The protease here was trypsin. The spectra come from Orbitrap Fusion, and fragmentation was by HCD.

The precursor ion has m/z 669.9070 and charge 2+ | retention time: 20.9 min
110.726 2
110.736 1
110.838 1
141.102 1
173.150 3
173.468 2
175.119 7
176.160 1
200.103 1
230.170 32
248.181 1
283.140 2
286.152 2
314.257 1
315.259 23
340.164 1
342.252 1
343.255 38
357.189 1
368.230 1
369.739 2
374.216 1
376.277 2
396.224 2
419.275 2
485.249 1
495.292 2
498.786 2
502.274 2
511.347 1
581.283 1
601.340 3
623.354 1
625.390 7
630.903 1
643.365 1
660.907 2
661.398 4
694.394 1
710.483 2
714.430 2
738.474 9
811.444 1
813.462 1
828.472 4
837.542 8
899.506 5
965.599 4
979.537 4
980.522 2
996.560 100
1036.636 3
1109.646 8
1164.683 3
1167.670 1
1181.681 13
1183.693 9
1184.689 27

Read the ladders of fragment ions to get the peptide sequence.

The neutral mass of the precursor (m/z 669.9070, 2+) is 1337.799 Da.

y ladder, read from the C-terminal end, beginning with water plus a proton (19.018):
y1 175.119: +156.101 = R
y3 374.216: +199.097 = a gap that may be A + Q (this step gives no order)
y4 502.274: +128.058 = Q
y5 601.340: +99.066 = V
y6 714.430: +113.090 = L/I
y7 828.472: +114.042 = N
y8 899.506: +71.034 = A
y9 996.560: +97.054 = P
From: last y ion; to: whole peptide (MH+); difference: 342.25 = L/I with the terminal +229.16

b series, N-terminal residue first, counted from a proton (1.007):
b1 343.255: +342.248 = L/I with the terminal +229.16
b3 511.347: +168.092 = a gap that may be A + P (this step gives no order)
b4 625.390: +114.043 = N
b5 738.474: +113.084 = L/I
b6 837.542: +99.068 = V
b7 965.599: +128.057 = Q
b8 1036.636: +71.037 = A
b9 1164.683: +128.047 = Q
From: last b ion; to: whole peptide (MH+ - H2O); difference: 156.11 = R

The peptide assignment is [TMT6plex]-LPANLVQAQR, for which the calculated mass is 1337.798 Da. The mass differences alone cannot distinguish L from I.

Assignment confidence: high
Labelled peaks: y1 175.119; internal QA 200.103; cleaved tag 230.170; internal PAN 283.140; y2-NH3 286.152; a1 315.259; b1 343.255; y3-NH3 357.189; y3 374.216; internal PANL 396.224; y4-NH3 485.249; internal PANLV 495.292; y9^2+ 498.786; y4 502.274; b3 511.347; y5 601.340; internal PANLVQ 623.354; b4 625.390; parent-H2O^2+ 660.907; parent-NH3^2+ 661.398; y6 714.430; b5 738.474; y7-NH3 811.444; y7 828.472; b6 837.542; y8 899.506; b7 965.599; y9-NH3 979.537; y9 996.560; b8 1036.636; b9 1164.683